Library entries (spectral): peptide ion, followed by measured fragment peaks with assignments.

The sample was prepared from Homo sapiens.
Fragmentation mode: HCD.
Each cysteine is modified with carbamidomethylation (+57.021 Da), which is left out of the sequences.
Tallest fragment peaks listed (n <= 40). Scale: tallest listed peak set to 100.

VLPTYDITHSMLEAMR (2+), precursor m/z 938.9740
    120.401	2%
    124.287	2%
    126.055	2%
    136.077	3% <imm(Y)>
    138.056	2%
    185.165	7% <a2>
    187.145	3%
    216.064	2%
    226.118	3%
    232.962	3%
    251.950	3%
    275.255	4%
    293.664	4%
    376.153	13%
    377.199	5% <y3>
    381.100	3%
    465.206	8%
    477.199	21% <internal PTYD>
    598.238	4%
    709.326	4%
    733.850	4% <y12²⁺>
    823.886	6% <y14-H2O²⁺>
    824.385	6% <y14-NH3²⁺>
    832.897	100% <y14²⁺>
    834.054	4%
    834.382	6%
    837.396	7% <y7>
    889.440	5% <y15²⁺>
    974.463	19% <y8>
    1075.504	31% <y9>
    1188.585	7% <y10>
    1303.631	6% <y11>
    1304.631	7% <y11 13C>
    1466.693	5% <y12>
    1664.770	7% <y14>
    1815.481	5%
Chance of being right: 99%

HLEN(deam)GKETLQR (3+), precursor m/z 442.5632
    101.071	27% <imm(Q)>
    102.055	12% <imm(E)>
    110.071	100% <imm(H)>
    115.086	10%
    127.086	9%
    129.065	12%
    129.102	88%
    143.081	22%
    143.117	13%
    158.092	18% <y1-NH3>
    171.076	56%
    175.118	43% <y1>
    186.123	11% <internal GK>
    215.138	9% <internal TL>
    223.154	35% <a2>
    242.112	34%
    251.149	46% <b2>
    286.149	10% <y2-NH3>
    303.176	41% <y2>
    321.171	16%
    362.181	13% <b3-H2O>
    374.213	13%
    405.190	10% <b7²⁺>
    416.255	16% <y3>
    447.555	10%
    469.287	20%
    473.750	10% <y8²⁺>
    479.227	16%
    495.217	15% <b4>
    497.284	14%
    514.745	13%
    517.307	53% <y4>
    529.266	14% <y9-H2O²⁺>
    540.268	9%
    549.804	12%
    552.239	14% <b5>
    578.774	16%
    628.338	13% <y5-H2O>
    641.334	44%
    646.349	55% <y5>
Chance of being right: 99%

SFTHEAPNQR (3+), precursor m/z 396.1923
    110.072	18% <imm(H)>
    120.081	24% <imm(F)>
    162.091	11%
    167.093	6%
    175.119	11% <y1>
    195.088	13%
    207.113	100% <a2>
    222.088	8%
    235.108	9% <b2>
    239.114	46% <internal TH>
    249.127	6% <y4-NH3²⁺>
    257.641	24% <y4²⁺>
    267.109	9% <internal HE>
    303.178	15% <y2>
    314.148	5%
    320.136	6%
    323.154	10%
    368.157	22% <internal THE>
    400.194	9% <y3-NH3>
    417.221	31% <y3>
    426.210	34% <y7²⁺>
    428.188	8%
    439.194	11% <internal THEA>
    450.217	6%
    468.225	6% <y8-NH3²⁺>
    473.215	6% <b4>
    476.734	28% <y8²⁺>
    497.248	13% <y4-NH3>
    514.274	77% <y4>
    549.291	14%
    550.277	11%
    585.312	42% <y5>
    586.324	10%
    602.258	13% <b5>
    655.283	8% <b6-H2O>
    660.320	6%
    673.295	13% <b6>
    696.342	7% <y6-H2O>
    697.331	10% <y6-NH3>
    714.354	64% <y6>
Chance of being right: 99%

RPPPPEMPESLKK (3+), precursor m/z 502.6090
    104.053	62% <imm(M)>
    110.071	32%
    126.055	13%
    129.102	47% <y1-H2O>
    130.086	9% <y1-NH3>
    133.127	10%
    136.075	16%
    141.102	23%
    147.112	15% <y1>
    162.113	29%
    169.096	13%
    175.119	13%
    176.110	28% <b3²⁺>
    181.138	9%
    187.143	24%
    195.113	10% <internal PP>
    200.139	22%
    224.637	32% <b4²⁺>
    227.102	10% <internal PE>
    228.134	11%
    254.161	49% <b2>
    273.163	11% <b5²⁺>
    314.134	12% <internal PES>
    351.212	39% <b3>
    421.206	14% <internal PPPE>
    427.220	11% <internal PESL>
    446.224	14%
    475.324	11% <y4>
    555.311	9% <internal PESLK>
    604.366	13% <y5>
    620.317	20%
    622.827	14%
    646.365	13% <a6>
    668.846	14%
    671.347	9% <b12-H2O²⁺>
    674.361	100% <b6>
    701.418	71% <y6>
    777.449	12%
    805.401	20% <b7>
    832.455	12% <y7>
Chance of being right: 99%

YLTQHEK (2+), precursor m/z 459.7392
    120.082	4%
    129.103	7% <y1-H2O>
    136.076	54% <imm(Y)>
    136.086	3%
    147.113	4% <y1>
    149.045	3%
    167.056	9%
    221.085	7%
    225.043	11%
    239.097	20%
    240.097	3%
    249.161	71% <a2>
    276.156	4% <y2>
    277.155	26% <b2>
    295.106	12%
    299.063	13%
    312.660	4% <y5-H2O²⁺>
    321.665	3% <y5²⁺>
    357.969	3%
    369.124	8%
    375.979	3%
    378.206	11% <b3>
    399.318	4%
    413.216	10% <y3>
    430.556	3%
    442.224	3%
    449.743	9%
    450.250	3%
    450.734	25% <precursor-H2O²⁺>
    453.241	9%
    472.258	12%
    541.278	4% <y4>
    542.289	4%
    564.298	4%
    624.314	3% <y5-H2O>
    642.323	100% <y5>
    665.833	12%
    716.396	7%
    755.412	20% <y6>
    772.360	3% <b6>
Chance of being right: 99%

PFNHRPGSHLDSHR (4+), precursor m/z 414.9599
    110.072	48% <imm(H)>
    120.082	31% <imm(F)>
    129.102	10%
    158.093	8% <y1-NH3>
    175.120	54% <y1>
    199.058	22%
    200.109	8% <y3²⁺>
    217.135	32% <a2>
    239.163	19%
    301.141	8%
    312.177	8% <y2>
    314.004	14%
    314.164	13% <y5²⁺>
    334.841	24%
    344.980	23%
    379.694	8%
    399.213	70% <y3>
    420.208	8% <b11³⁺>
    433.556	17% <y11³⁺>
    444.718	9%
    453.230	16%
    466.226	9%
    467.225	14%
    471.569	33% <y12³⁺>
    501.757	31%
    503.248	15% <y9²⁺>
    506.747	8% <b9-H2O²⁺>
    507.250	9% <b9-H2O²⁺ 13C>
    507.745	9%
    514.239	100% <y4>
    514.919	21%
    515.756	33% <b9²⁺>
    520.594	48% <y13³⁺>
    520.927	58% <y13³⁺ 13C>
    581.295	19% <y10²⁺>
    627.325	41% <y5>
    644.338	8%
    649.831	21% <y11²⁺>
    650.330	22% <y11²⁺ 13C>
    706.846	11% <y12²⁺>
Chance of being right: 99%